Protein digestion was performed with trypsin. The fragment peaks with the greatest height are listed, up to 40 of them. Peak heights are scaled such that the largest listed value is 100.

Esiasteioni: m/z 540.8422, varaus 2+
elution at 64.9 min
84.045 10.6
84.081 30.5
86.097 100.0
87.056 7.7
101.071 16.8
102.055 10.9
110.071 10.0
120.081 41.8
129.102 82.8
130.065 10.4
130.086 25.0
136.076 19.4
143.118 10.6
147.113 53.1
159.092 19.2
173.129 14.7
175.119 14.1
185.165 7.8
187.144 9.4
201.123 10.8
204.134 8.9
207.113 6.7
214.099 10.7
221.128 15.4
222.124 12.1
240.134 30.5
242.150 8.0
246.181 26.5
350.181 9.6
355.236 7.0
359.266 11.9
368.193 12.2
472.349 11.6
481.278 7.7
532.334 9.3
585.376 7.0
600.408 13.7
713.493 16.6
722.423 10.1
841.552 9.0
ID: (-17.03)-QKQLQIIVK (confident)
PTMs: cyclisation to pyroglutamate on the N-terminus; Formula: C50H89N13O13; Calculated mass: 1079.6703 Da; Precursor mass error: -0.4 ppm; Matched intensity: 69%; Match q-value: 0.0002; From protein: CUB and zona pellucida-like domain-containing protein 1 (CUZD1, Q86UP6); Taxon: Homo sapiens; Stretches of unproven order: Q1-K2
Fragment matches:
| m/z | ion |
|---|---|
| 84.045 | a1 |
| 84.081 | Imm-K-NH3 |
| 86.097 | Imm-L/I |
| 101.071 | Imm-Q |
| 129.102 | y1-H2O |
| 130.086 | y1-NH3 |
| 147.113 | y1 |
| 222.124 | b2-H2O |
| 240.134 | b2 |
| 242.150 | internal QL |
| 246.181 | y2 |
| 350.181 | b3-H2O |
| 355.236 | internal LQI |
| 359.266 | y3 |
| 368.193 | b3 |
| 472.349 | y4 |
| 481.278 | b4 |
| 532.334 | p-NH3(2+) |
| 600.408 | y5 |
| 713.493 | y6 |
| 722.423 | b6 |
| 841.552 | y7 |